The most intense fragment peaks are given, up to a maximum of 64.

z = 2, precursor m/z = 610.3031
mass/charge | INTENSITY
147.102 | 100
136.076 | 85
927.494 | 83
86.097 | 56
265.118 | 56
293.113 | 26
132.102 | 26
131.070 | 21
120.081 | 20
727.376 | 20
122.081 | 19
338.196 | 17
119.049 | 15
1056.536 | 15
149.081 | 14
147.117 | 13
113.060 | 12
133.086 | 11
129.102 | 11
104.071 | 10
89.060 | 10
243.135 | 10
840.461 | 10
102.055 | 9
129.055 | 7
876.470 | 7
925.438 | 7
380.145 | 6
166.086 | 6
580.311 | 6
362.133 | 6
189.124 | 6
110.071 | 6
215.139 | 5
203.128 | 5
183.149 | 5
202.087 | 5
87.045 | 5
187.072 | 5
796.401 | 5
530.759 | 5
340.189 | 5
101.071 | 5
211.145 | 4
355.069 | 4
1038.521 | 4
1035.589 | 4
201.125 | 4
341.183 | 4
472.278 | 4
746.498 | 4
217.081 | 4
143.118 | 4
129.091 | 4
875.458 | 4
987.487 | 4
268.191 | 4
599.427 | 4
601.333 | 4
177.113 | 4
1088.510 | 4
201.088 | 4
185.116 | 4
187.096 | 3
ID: YESLFREYL (prob. 99%)
Modifications: none
Chemical formula: C58H82N12O17
Monoisotopic mass: 1218.5921 Da
Precursor mass error: -0.4 ppm
Share of listed intensity explained: 53%
Bonds covered: 8 of 8
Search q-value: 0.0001
Species: Homo sapiens
Neutral mass: 1218.592 Da
Order not shown by the fragments: none
Peak labels:
Imm-L/I	86.097
Imm-E	102.055
Imm-F	120.081
y1+	132.102
Imm-Y	136.076
int(SL)	201.125
int(ES)	217.081
a2+	265.118
b2+	293.113
b3-H2O+	362.133
b3+	380.145
y4+	580.311
y5+	727.376
b6+	796.401
y6+	840.461
b7+	925.438
y7+	927.494
y8-H2O+	1038.521
y8+	1056.536
b8+	1088.510

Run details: Species of origin: Homo sapiens. Measurement was carried out with no protease digestion. The instrument was Q Exactive, and the fragmentation method was HCD.